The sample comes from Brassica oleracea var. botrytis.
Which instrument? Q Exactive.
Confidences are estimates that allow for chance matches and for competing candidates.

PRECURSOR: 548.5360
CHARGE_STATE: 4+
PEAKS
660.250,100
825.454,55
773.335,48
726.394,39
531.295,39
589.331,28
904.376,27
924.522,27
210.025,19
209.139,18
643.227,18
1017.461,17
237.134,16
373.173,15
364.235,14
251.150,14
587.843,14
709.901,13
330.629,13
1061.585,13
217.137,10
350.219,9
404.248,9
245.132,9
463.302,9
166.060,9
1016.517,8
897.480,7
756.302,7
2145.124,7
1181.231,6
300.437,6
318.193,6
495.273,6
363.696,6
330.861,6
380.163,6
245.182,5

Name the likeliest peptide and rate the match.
{"NC(+57.02)RNDIMLIHVVHGQGSIK": 0.99}

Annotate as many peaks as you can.
- 209.14: int(HV-28)
- 217.14: int(IM-28)
- 237.13: int(HV)
- 245.13: int(IM)
- 251.15: int(IH)
- 330.63: b5(2+)
- 350.22: int(IHV)
- 363.70: y7(2+)
- 364.24: int(LIH)
- 380.16: int(HGQG)
- 404.25: y4
- 463.30: int(LIHV)
- 495.27: int(MLIH)
- 531.30: y10(2+)
- 587.84: y11(2+)
- 589.33: y6
- 643.23: b5-17
- 660.25: b5
- 709.90: y13(2+)
- 726.39: y7
- 756.30: b6-17
- 773.34: b6
- 825.45: y8
- 904.38: b7
- 924.52: y9
- 1017.46: b8
- 1061.59: y10

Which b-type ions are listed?
b5, b6, b7 and b8.

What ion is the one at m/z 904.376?
m/z 904.376 is identified as b7, representing the first 7 residues (NCRNDIM), charge 1+.

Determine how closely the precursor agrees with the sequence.
With a calculated m/z of 548.5360, the error comes to -0.1 ppm.